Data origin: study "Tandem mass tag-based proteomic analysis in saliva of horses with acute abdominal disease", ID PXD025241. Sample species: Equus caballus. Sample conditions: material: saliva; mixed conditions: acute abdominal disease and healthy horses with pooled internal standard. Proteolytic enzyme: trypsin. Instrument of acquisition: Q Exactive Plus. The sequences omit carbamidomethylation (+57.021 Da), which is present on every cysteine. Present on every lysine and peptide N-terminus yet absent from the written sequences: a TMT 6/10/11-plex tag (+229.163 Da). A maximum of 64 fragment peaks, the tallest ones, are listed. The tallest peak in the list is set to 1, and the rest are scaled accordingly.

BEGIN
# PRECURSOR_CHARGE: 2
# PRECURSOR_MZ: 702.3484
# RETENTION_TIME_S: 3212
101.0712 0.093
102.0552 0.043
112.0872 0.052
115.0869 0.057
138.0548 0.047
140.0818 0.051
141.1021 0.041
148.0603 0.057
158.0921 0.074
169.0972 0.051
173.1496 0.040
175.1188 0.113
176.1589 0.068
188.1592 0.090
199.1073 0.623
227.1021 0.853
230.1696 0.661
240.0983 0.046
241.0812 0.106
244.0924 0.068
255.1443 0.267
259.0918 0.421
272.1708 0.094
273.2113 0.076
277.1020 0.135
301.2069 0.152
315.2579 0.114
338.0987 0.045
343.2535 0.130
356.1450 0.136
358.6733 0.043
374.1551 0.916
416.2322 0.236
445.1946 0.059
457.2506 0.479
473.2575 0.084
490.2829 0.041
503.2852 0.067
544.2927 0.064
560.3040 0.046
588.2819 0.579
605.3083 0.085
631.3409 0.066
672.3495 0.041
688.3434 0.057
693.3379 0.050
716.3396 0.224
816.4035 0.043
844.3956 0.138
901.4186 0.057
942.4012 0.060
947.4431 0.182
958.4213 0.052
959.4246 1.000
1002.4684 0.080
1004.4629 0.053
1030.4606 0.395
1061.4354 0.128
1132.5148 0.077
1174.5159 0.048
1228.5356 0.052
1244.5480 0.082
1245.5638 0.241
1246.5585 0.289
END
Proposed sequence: LCGANSDGQPR, probability 99%
Mods: only the fixed ones
Elemental formula: C53[13C]4H95N18[15N]O20S
Theoretical neutral mass: 1402.6826 Da
Error: -0.3 ppm
Bond coverage: 8 of 10
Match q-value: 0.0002
Source protein: Polymeric immunoglobulin receptor (PIGR, A0A9L0T780)
Residues: 423-433
Matched peaks: 230.1696 [cleaved tag], 457.2506 [y4], 255.1443 [y2-NH3], 947.4431 [b7], 844.3956 [y8], 343.2535 [b1], 1061.4354 [y10], 315.2579 [a1], 175.1188 [y1], 272.1708 [y2], 101.0712 [Imm-Q], 1132.5148 [b9], 158.0921 [y1-NH3], 503.2852 [b2], 631.3409 [b4], 901.4186 [y9], 1004.4629 [b8], 112.0872 [Imm-R-NH3], 693.3379 [parent-H2O^2], 560.3040 [b3]